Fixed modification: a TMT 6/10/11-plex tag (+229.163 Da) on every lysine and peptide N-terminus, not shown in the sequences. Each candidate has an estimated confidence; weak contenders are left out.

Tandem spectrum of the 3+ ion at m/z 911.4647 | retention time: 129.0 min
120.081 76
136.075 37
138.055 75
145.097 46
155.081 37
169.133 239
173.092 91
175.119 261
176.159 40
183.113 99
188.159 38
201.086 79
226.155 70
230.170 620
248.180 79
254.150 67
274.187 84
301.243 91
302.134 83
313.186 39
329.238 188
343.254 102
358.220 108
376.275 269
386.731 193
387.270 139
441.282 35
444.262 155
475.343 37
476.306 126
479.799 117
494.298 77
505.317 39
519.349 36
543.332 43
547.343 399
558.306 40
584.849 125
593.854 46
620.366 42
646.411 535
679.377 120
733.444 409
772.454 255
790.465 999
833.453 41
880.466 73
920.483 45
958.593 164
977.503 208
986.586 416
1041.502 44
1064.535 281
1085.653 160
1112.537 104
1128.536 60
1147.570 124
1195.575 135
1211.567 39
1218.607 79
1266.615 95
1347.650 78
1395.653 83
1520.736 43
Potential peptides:
  VFAVSGPVVTAEAM(ox)SGSAM(ox)YELVR [very high]
Intensity explained: 68%; Bond coverage: 14 of 23; Protein match: V-type proton ATPase catalytic subunit A isoform 2 (Vha68-2, Q27331); Position in protein: 19-42; Organism: Drosophila melanogaster; Neutral mass: 2731.372 Da; Residues whose order the peaks leave open: P7-V8, T10-M14, G16-M19, Y20-E21
Explained peaks: immonium F = 120.081; immonium Y = 136.075; TA-CO internal = 145.097; GP internal = 155.081; TA internal = 173.092; y1 = 175.119; AE internal = 201.086; intact tag = 230.170; GPV internal = 254.150; y2 = 274.187; a1 = 301.243; TAE internal = 302.134; b1 = 329.238; y3 = 387.270; b2 = 476.306; a3 = 519.349; b3 = 547.343; b4 = 646.411; y5 = 679.377; b5 = 733.444; b6-H2O = 772.454; b6 = 790.465; y7-CH4SO = 833.453; y8-CH4SO = 920.483; a8 = 958.593; y9-CH4SO = 977.503; b8 = 986.586; y9 = 1041.502; y10-CH4SO = 1064.535; b9 = 1085.653; y10 = 1128.536; y11-CH4SO = 1211.567

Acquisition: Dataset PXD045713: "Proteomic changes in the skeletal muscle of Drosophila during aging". Sample source (organism): Drosophila melanogaster. Sample details: run type: fraction series; strain: w1118; material: thorax (skeletal muscle), male; mixed conditions: age 1 week and 8 weeks; fraction: 7. The sample was digested using trypsin. MS/MS on Orbitrap Fusion, fragmentation by HCD.